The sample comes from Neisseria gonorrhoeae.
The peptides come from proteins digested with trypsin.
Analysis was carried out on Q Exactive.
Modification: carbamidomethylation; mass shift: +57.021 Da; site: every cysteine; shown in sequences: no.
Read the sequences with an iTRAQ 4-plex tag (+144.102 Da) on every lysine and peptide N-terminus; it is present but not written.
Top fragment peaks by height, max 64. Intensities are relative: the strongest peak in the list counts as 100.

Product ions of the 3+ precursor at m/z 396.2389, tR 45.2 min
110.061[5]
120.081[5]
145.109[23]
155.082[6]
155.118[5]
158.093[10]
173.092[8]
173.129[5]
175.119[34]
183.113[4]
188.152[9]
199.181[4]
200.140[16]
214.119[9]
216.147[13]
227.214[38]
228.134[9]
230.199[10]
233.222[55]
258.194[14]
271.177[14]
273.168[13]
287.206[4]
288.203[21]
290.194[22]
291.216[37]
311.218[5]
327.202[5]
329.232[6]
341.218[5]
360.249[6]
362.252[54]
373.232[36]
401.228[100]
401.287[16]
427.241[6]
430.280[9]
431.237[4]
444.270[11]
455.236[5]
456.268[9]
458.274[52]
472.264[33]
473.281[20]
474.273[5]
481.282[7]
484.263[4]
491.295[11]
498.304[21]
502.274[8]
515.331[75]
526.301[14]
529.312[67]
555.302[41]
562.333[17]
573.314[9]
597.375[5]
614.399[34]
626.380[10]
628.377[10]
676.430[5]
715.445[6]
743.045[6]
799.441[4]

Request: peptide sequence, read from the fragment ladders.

The precursor is at m/z 396.2389, its charge is 3+, and its neutral mass is 1185.695 Da.

y-ion series, C-terminus onward, starting at 19.018 (water plus a proton):
y1 175.119: +156.101 = R
y2 288.203: +113.084 = L/I
y3 401.287: +113.084 = L/I
y4 515.331: +114.044 = N
y5 614.399: +99.068 = V
y6 715.445: +101.046 = T
Step from the final y ion to the whole peptide (MH+): 471.26 = an unresolved gap

From a start of one proton (1.007), the b ions read from the N-terminal end:
b1 216.147: +215.140 = A with the terminal +144.10
b2 273.168: +57.021 = G
b3 401.228: +128.060 = Q
b4 472.264: +71.036 = A
b5 573.314: +101.050 = T

The peptide matched here is AGQATVNLLR; its mass is calculated as 1185.695 Da. These steps cannot tell L from I.

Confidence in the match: confident
Marked peaks: b3 = 401.228, y4 = 515.331, b5-H2O = 555.302, a3 = 373.232, y5 = 614.399, y1 = 175.119, b4 = 472.264, tag ion = 145.109, y4-NH3 = 498.304, y2 = 288.203, internal NL-CO = 200.140, y3 = 401.287, y2-NH3 = 271.177, b1 = 216.147, b2 = 273.168, a4 = 444.270, y1-NH3 = 158.093, internal NL = 228.134, internal VN = 214.119, a1 = 188.152, b5 = 573.314, internal AT = 173.092, internal AT-H2O = 155.082, y6 = 715.445, y5-NH3 = 597.375, b4-NH3 = 455.236, internal NLL = 341.218, internal VNL = 327.202